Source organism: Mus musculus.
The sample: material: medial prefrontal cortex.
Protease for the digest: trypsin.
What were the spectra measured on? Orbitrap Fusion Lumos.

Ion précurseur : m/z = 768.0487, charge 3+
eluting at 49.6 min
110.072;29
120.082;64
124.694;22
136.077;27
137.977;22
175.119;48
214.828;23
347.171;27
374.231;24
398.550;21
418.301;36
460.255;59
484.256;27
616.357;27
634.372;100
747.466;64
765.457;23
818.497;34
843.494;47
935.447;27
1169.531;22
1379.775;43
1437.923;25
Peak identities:
175.119  y1+
347.171  y3+
460.255  y4+
935.447  y8+
1169.531  y10+
418.301  b1+
634.372  b3+
747.466  b4+
818.497  b5+
616.357  b3-H2O+
120.082  imm F
Peptide matches:
1. [TMTpro]-IDTIAADESFTQMDLGDR - high
Modifications: a TMTpro tag on the N-terminus
Chemical formula: C91[13C]7H157N23[15N]2O36S
Calculated monoisotopic mass: 2301.1119 Da
Error: +5.4 ppm
Matched intensity: 61%
Bonds covered: 9 of 17
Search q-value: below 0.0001